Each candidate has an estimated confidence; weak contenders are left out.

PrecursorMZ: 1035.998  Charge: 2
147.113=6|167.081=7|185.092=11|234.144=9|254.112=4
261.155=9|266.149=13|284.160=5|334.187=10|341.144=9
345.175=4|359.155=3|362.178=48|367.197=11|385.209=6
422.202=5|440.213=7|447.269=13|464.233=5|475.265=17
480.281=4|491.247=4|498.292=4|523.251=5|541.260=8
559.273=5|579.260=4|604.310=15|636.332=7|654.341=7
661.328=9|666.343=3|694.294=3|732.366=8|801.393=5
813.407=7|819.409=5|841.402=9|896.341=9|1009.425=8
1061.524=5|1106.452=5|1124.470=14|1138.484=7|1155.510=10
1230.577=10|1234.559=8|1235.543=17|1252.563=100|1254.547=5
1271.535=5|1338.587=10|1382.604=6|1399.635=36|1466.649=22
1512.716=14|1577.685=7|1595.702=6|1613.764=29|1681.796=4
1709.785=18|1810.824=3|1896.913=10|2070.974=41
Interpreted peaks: 147.113 (y_1 +K); 261.155 (y_2 +N); 491.247 (y_4 +ET); 1155.510 (y_10); 1252.563 (y_11 +P); 1399.635 (y_12 +F); 1512.716 (y_13 +L); 1613.764 (y_14 +T); 1896.913 (y_17 +PSV); 359.155 (b_4); 559.273 (b_6 +VT); 1709.785 (b_16); 1810.824 (b_17 +T); 345.175 (y_3-NH3); 1138.484 (y_10-NH3); 1234.559 (y_11-H2O); 1235.543 (y_11-NH3); 1382.604 (y_12-NH3); 254.112 (b_3-H2O); 341.144 (b_4-H2O); 440.213 (b_5-H2O); 541.260 (b_6-H2O); 654.341 (b_7-H2O); 1681.796 (a_16); 2070.974 (precursor); 167.081 (internal SP-H2O); 185.092 (internal SP); 266.149 (internal PSV-H2O); 284.160 (internal PSV); 385.209 (internal PSVT); 498.292 (internal PSVTL)
Candidate: SSPSVTLFPPSSEELETNK + a sodium ion in place of a proton (+21.982 Da) (site open)
Est. probability: 0.90
Precursor neutral mass: 2069.981 Da

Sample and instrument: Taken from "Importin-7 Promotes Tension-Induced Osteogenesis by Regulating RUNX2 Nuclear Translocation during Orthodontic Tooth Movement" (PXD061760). The sample was sourced from Rattus norvegicus. Recorded for this sample: material: bone marrow mesenchymal stem cells (lysate); pull-down: anti-IPO7 antibody; extract: immunoprecipitate. Digest: trypsin. Mass spectrometer: Q Exactive. Multiply charged fragments may be listed at their singly charged m/z, since the data were charge-deconvoluted.